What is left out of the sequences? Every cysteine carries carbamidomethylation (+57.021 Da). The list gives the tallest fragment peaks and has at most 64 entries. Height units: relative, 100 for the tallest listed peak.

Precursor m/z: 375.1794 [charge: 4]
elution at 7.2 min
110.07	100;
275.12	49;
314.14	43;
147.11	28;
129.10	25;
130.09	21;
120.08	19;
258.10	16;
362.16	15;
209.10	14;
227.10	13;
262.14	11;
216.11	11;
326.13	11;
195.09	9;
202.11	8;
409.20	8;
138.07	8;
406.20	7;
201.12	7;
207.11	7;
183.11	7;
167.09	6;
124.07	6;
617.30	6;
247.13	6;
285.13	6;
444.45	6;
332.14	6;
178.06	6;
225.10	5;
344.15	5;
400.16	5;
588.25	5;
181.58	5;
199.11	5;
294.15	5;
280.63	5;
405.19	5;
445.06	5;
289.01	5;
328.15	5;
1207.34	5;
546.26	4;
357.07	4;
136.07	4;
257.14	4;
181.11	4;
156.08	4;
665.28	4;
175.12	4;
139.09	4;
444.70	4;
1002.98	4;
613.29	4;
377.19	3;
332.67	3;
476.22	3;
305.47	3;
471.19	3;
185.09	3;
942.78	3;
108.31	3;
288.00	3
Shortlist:
1. HHSPEVGHAHFDK (confident)
Modifications: none; Formula: C66H92N22O19; Calculated mass: 1496.6909 Da; Error: -1.6 ppm; Matched intensity: 72%; Order taken from the database: P4-E5, G7-H8
Peak annotations:
147.11 y1
262.14 y2
409.20 y3
546.26 y4
617.30 y5
406.20 y7^2
275.12 b2
138.07 b2^2
362.16 b3
181.58 b3^2
588.25 b5
129.10 y1-18
130.09 y1-17
344.15 b3-18
247.13 a2
167.09 internal-GH-28
181.11 internal-HA-28
185.09 internal-SP
195.09 internal-GH
199.11 internal-PE-28
209.10 internal-HA
225.10 internal-HS
227.10 internal-PE
257.14 internal-HF-28
285.13 internal-HF
294.15 internal-VGH
314.14 internal-SPE
400.16 internal-HFD
471.19 internal-AHFD
110.07 imm. H
120.08 imm. F

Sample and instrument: Proteins were proteolysed with trypsin. Recorded with HCD fragmentation (instrument: Q Exactive).